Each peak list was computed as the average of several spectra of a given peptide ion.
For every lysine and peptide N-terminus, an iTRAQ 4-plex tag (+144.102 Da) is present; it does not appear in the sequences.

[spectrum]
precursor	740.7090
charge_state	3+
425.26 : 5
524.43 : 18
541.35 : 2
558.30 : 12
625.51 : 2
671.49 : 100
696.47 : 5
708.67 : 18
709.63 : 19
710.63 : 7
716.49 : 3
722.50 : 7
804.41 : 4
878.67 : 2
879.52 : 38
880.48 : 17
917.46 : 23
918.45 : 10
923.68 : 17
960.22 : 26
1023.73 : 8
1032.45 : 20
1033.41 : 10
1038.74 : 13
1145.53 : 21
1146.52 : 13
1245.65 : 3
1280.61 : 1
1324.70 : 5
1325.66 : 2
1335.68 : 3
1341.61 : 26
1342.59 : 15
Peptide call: GLENLAHPVLDNAQNDAER - high, 99%
Molecular formula: C90[13C]3H150N29[15N]O33
Calculated monoisotopic mass: 2219.1053 Da
Residues the ladder does not order: G1-N4, L5-H7, P8-V9, A13-D16, A17-E18
What each peak is: b4+ = 558.30 | y12++ or b5+ = 671.49 | b12++ = 709.63 | b7+ = 879.52 | b7+ isotope = 880.48 | y8+ = 917.46 | y8+ isotope = 918.45 | b16++ = 923.68 | b18++ = 1023.73 | y9+ = 1032.45 | y9+ isotope = 1033.41 | y10+ = 1145.53 | y10+ isotope = 1146.52 | y12-NH3+ = 1324.70 | y12-NH3+ isotope = 1325.66 | y12+ = 1341.61 | y12+ isotope = 1342.59

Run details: The sample was taken from Arabidopsis thaliana. Note that fragmentation was by CID. MS2 resolution: low (0.5 m/z tolerance).